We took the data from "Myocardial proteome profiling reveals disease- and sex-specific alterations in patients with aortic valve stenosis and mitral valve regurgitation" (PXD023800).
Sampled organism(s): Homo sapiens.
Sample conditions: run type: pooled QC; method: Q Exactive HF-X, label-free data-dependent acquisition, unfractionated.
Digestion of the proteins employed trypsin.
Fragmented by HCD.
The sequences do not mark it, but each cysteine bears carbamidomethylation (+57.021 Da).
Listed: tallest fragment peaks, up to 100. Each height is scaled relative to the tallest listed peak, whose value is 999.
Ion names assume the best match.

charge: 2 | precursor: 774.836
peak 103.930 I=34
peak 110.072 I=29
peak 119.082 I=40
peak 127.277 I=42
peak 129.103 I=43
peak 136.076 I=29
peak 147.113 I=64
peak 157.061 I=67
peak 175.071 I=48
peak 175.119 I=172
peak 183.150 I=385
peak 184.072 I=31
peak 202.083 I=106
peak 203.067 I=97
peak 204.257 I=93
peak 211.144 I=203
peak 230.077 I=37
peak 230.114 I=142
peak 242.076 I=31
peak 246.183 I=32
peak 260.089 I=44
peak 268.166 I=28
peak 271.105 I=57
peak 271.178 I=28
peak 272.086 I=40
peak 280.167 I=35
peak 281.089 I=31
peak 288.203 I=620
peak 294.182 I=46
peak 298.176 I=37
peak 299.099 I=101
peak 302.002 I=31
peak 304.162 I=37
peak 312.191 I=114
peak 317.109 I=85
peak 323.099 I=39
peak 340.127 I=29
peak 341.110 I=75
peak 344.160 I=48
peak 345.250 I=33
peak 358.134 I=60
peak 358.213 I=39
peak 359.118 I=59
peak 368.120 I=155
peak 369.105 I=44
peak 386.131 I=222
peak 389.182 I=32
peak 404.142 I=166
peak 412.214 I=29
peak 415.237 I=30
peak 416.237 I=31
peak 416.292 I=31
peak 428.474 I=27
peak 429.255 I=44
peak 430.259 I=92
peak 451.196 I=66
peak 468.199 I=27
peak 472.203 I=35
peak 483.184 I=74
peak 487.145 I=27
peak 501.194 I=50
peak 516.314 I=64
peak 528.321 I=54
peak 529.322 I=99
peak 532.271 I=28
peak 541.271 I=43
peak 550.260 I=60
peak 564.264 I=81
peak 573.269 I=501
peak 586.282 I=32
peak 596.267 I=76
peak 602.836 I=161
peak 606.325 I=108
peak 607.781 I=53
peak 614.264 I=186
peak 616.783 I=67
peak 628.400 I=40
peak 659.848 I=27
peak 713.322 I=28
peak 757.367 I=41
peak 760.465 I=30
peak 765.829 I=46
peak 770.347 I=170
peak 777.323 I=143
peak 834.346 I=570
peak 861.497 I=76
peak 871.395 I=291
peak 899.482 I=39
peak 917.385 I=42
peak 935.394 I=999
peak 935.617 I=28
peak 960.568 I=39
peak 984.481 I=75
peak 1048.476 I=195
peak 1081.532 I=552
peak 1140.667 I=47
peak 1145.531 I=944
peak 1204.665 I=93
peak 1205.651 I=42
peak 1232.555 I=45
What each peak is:
| m/z | ion |
|---|---|
| 136.08 | immonium Y |
| 175.07 | a2 |
| 175.12 | y1 |
| 183.15 | internal PI-CO |
| 184.07 | internal GGS-H2O |
| 202.08 | internal GGS |
| 203.07 | b2 |
| 211.14 | internal PI |
| 230.08 | internal DGG |
| 242.08 | b3-H2O |
| 260.09 | b3 |
| 280.17 | internal SPI-H2O |
| 294.18 | internal PIT-H2O |
| 298.18 | internal SPI |
| 299.10 | b4-H2O |
| 304.16 | y2 |
| 312.19 | internal PIT |
| 317.11 | b4 |
| 386.13 | b5-H2O |
| 404.14 | b5 |
| 451.20 | y3 |
| 468.20 | y7^2 |
| 483.18 | b6-H2O |
| 501.19 | b6 |
| 541.27 | y9-CH4SO^2 |
| 550.26 | y4-CH4SO |
| 564.26 | y9-H2O^2 |
| 573.27 | y9^2 |
| 596.27 | b7-H2O |
| 607.78 | y10-H2O^2 |
| 614.26 | y4 |
| 616.78 | y10^2 |
| 713.32 | y5-CH4SO |
| 765.83 | precursor-H2O^2 |
| 770.35 | y6-CH4SO |
| 777.32 | y5 |
| 834.35 | y6 |
| 871.40 | y7-CH4SO |
| 984.48 | y8-CH4SO |
| 1048.48 | y8 |
| 1081.53 | y9-CH4SO |
| 1145.53 | y9 |
| 1232.56 | y10 |
Likeliest peptide: SDGGSPITGYYM[+15.9949]ER
How sure: secure
Monoisotopic mass: 1547.6562 Da; Explained intensity: 59%; Backbone bonds with an ion: 12 of 13; Source protein: Titin (TTN, Q8WZ42); Residues: 18656-18669; Observed mass: 1547.657 Da; Order not shown by the fragments: S1-D2